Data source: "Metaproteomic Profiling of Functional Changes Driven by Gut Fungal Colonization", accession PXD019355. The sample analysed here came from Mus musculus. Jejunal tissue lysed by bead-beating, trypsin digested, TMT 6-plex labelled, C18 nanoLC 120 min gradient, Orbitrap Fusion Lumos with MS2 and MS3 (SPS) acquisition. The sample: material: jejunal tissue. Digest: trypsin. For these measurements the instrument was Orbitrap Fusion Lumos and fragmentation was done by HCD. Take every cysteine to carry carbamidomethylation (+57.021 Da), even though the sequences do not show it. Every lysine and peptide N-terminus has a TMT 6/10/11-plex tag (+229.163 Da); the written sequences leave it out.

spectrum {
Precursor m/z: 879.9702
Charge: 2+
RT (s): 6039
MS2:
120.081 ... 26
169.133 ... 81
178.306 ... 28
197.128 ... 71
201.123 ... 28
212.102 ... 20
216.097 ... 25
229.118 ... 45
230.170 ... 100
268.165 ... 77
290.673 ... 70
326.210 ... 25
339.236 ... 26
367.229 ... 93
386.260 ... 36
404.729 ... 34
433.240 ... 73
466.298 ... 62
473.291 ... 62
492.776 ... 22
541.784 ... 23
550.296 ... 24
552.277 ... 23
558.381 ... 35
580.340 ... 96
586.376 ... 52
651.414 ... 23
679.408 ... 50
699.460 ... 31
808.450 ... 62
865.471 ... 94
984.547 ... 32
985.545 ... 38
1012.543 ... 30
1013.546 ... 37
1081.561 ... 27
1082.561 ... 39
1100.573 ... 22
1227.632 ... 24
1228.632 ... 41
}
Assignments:
ion	m/z
b1 +H	367.23
b2 +V	466.30
b3 +N	580.34
b4 +V	679.41
b5 +E	808.45
b6 +G	865.47
b7 +F	1012.54
b9 +SQ	1227.63
b8-H2O	1081.56
a1	339.24
a4	651.41
a7	984.55
internal PVA	268.17
immonium F	120.08
tag ion	230.17
a7 13C	985.55
b7 13C	1013.55
Top hit: HVNVEGFSQPVAVF [0.99]
Mods: only the fixed ones; Formula: C79[13C]4H124N19[15N]O22; Calculated mass: 1757.9304 Da; Precursor error: -2.6 ppm; Protein match: Carboxylesterase 1F (Ces1f, Q91WU0); Location: 37-50; Specificity: one end was not made by the enzyme; Order not fixed by the main ion series: S8-Q9, P10-F14